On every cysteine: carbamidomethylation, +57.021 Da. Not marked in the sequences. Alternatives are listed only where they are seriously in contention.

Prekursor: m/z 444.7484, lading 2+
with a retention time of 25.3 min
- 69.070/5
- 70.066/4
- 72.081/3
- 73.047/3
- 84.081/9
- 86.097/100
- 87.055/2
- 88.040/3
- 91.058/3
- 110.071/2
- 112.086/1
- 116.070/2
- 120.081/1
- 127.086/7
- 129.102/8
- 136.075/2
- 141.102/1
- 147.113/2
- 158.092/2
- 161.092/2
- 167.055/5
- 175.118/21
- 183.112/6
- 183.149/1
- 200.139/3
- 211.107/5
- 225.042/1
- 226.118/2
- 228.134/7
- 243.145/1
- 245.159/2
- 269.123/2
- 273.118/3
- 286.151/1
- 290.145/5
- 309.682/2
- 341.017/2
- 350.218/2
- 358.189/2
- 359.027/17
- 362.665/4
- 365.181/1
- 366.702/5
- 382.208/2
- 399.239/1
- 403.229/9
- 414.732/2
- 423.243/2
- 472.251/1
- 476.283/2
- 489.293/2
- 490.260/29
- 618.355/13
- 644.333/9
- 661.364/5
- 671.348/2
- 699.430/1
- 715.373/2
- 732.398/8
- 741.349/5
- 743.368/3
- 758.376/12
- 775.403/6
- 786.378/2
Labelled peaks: y1+ 175.118, y2+ 290.145, y3+ 403.229, y4+ 490.260, y5+ 661.364, y6+ 775.403, b2+ 228.134, y1-NH3+ 158.092, y2-NH3+ 273.118, y4-H2O+ 472.251, y5-NH3+ 644.333, y6-NH3+ 758.376, b2-NH3+ 211.107, b3-NH3+ 382.208, a2+ 200.139, int(NK[Carbamyl]) 286.151, imm(L/I) 86.097, imm(N) 87.055, imm(D) 88.040, imm(R-NH3) 112.086
Peptide: INK[Carbamyl]SLDR [85%] / something unlisted [15%]
Modifications: carbamylation on K3; Molecular formula: C36H65N13O13; Error: -0.3 ppm; Intensity explained: 59%; Organism: Dreissena polymorpha; Residues whose order the peaks leave open: none

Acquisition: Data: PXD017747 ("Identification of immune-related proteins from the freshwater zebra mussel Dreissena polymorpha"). The biological source of the sample is Dreissena polymorpha. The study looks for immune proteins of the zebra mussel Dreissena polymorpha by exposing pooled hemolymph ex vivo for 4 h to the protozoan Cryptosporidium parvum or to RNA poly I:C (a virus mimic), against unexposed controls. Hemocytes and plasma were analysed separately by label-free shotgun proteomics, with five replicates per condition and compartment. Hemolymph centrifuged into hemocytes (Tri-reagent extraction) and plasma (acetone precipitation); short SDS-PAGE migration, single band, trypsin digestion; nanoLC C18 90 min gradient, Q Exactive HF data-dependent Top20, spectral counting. The peptides come from proteins digested with trypsin. Mass spectrometer: Q Exactive HF.